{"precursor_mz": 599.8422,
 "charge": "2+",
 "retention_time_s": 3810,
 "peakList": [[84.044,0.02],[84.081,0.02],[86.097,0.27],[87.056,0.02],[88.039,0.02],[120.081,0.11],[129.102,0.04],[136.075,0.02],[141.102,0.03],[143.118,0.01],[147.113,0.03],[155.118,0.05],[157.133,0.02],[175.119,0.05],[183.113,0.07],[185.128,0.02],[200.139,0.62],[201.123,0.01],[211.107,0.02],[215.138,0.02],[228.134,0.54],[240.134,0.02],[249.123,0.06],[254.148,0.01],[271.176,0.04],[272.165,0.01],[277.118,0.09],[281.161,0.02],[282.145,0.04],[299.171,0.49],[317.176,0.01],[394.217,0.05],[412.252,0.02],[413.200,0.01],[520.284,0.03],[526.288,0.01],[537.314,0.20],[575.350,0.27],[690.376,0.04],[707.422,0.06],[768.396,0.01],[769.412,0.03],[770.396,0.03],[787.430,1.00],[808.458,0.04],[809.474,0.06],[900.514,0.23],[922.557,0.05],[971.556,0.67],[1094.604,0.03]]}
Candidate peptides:
1. NIALPDSLLSR 0.99
Modified residues: none
Molecular formula: C52H91N15O17
Monoisotopic mass: 1197.6717 Da
Intensity explained: 82%
Protein match: DNA replication licensing factor MCM3 (SMACR_01848, A0A8S9A313)
Position in protein: 474-484
Taxon: Sordaria macrospora
Residues the ladder does not order: N1-I2, S7-S10
What each peak is: 787.43 = y7; 971.56 = y9; 200.14 = a2; 228.13 = b2; 299.17 = b3; 86.10 = imm(L/I); 575.35 = y5; 900.51 = y8; 183.11 = int(SL-18); 394.22 = y7(2+); 175.12 = y1; 690.38 = y6; 271.18 = a3; 282.15 = b3-17; 770.40 = y7-17; 769.41 = y7-18; 281.16 = b3-18; 88.04 = imm(D); 157.13 = int(IA-28); 211.11 = b2-17; 87.06 = a1; 412.25 = b4; 185.13 = int(IA); 413.20 = int(LPDS); 526.29 = int(PDSLL); 201.12 = int(SL)

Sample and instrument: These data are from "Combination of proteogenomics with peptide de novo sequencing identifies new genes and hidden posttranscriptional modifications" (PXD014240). Organism: Sordaria macrospora. Sample conditions: strain: R19027 (wild type); genotype: wild type; genome: PRJNA391581; material: mycelium; time: 7 days; medium: BMM liquid medium; method: trypsin digestion, pH 8. The peptides come from proteins digested with trypsin.